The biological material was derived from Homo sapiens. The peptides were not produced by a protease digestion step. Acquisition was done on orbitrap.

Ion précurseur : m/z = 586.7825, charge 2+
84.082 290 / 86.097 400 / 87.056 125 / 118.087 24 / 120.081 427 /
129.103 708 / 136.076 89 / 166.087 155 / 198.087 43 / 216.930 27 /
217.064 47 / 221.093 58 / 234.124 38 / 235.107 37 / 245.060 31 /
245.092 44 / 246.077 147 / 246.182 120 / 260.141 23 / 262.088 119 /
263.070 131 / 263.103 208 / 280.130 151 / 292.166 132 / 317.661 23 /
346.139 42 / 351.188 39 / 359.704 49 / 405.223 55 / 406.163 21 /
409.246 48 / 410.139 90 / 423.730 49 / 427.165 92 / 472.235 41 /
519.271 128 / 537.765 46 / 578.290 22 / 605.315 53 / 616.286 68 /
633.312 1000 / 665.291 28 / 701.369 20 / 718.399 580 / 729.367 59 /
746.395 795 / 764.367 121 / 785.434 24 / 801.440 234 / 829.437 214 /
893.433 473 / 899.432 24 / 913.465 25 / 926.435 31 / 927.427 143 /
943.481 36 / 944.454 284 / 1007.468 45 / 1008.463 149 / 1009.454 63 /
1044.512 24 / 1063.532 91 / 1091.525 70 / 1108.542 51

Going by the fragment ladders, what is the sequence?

Precursor m/z = 586.7825, charge = 2+, neutral mass = 1171.550 Da.

In the y series, reading runs from the C-terminus and begins at water plus a proton (19.018):
y1 166.087: +147.069 = F
y2 280.130: +114.043 = N
y3 427.165: +147.035 = M(+15.99)
Subtracting the last y ion from MH+: 745.39 = a gap, left open

b ladder, starting at 1.007 for a proton, read from the N-terminus:
b ion 405.223: +404.216 = a gap, left open
b ion 519.271: +114.048 = N
b ion 633.312: +114.041 = N
b ion 746.395: +113.083 = L/I
b ion 893.433: +147.038 = M(+15.99)
b ion 1007.468: +114.035 = N
Spacing between the final b ion and MH+ minus water: 147.08 = F

Combined: [404.216 Da]NNLM(ox)NF. These steps give only the mass of each gap. L is written for L/I.

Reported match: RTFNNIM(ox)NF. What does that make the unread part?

404.216 = RTF (calculated 404.217)
Its calculated mass is 1171.544 Da, and the precursor gives 1171.550.

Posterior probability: 99%
What each peak is:
166.09 y1
280.13 y2
427.17 y3
405.22 b3
519.27 b4
260.14 b4^2+
633.31 b5
746.40 b6
893.43 b7
1007.47 b8
263.10 y2-NH3
410.14 y3-NH3
616.29 b5-NH3
729.37 b6-NH3
829.44 b7-CH4SO
943.48 b8-CH4SO
605.32 a5
718.40 a6
262.09 int. M(ox)N
86.10 L/I immonium
87.06 N immonium
120.08 F immonium
Probably co-isolated: KMEEFVYKV (2+, m/z 586.81): y1 118.09, y2 246.18, y3 409.25, b6 764.37, y7 913.47, b7 927.43, y8 1044.51